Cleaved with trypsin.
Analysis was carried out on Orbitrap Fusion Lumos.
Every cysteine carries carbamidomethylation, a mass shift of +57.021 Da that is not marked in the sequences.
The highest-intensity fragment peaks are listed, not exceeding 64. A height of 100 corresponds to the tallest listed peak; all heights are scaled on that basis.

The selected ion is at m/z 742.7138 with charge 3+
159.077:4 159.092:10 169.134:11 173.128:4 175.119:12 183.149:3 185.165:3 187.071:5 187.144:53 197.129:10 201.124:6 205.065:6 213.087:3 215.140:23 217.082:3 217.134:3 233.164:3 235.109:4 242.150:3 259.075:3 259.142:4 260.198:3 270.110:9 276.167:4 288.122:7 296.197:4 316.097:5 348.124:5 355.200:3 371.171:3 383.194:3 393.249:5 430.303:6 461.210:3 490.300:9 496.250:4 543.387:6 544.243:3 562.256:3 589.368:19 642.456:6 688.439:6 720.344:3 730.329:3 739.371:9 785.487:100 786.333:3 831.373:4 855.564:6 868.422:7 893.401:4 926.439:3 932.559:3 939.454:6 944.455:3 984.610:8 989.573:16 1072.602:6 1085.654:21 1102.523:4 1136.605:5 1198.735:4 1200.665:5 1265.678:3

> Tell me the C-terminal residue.
R = arginine.

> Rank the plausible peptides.
TIMDTWTLQM[Oxidation]GFPVVTITR (99%)

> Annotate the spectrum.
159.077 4 ?
159.092 10 imm(W)
169.134 11 ?
173.128 4 internal-VT-28
175.119 12 y1
183.149 3 ?
185.165 3 ?
187.071 5 ?
187.144 53 a2
197.129 10 b2-18
201.124 6 internal-VT
205.065 6 internal-M[Oxidation]G
213.087 3 ?
215.140 23 b2
217.082 3 internal-DT
217.134 3 ?
233.164 3 ?
235.109 4 ?
242.150 3 internal-LQ
259.075 3 ?
259.142 4 y2-17
260.198 3 ?
270.110 9 ?
276.167 4 y2
288.122 7 ?
296.197 4 internal-PVV
316.097 5 ?
348.124 5 internal-MDT
355.200 3 ?
371.171 3 ?
383.194 3 ?
393.249 5 y7^2
430.303 6 ?
461.210 3 b4
490.300 9 y4
496.250 4 ?
543.387 6 ?
544.243 3 b5-18
562.256 3 b5
589.368 19 y5
642.456 6 ?
688.439 6 y6
720.344 3 ?
730.329 3 b6-18
739.371 9 ?
785.487 100 y7
786.333 3 ?
831.373 4 b7-18
855.564 6 ?
868.422 7 ?
893.401 4 ?
926.439 3 ?
932.559 3 y8
939.454 6 ?
944.455 3 b8-18
984.610 8 ?
989.573 16 y9
1072.602 6 ?
1085.654 21 ?
1102.523 4 ?
1136.605 5 y10
1198.735 4 ?
1200.665 5 ?
1265.678 3 ?

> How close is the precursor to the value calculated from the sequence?
With a calculated m/z of 742.7148, the error comes to -1.3 ppm.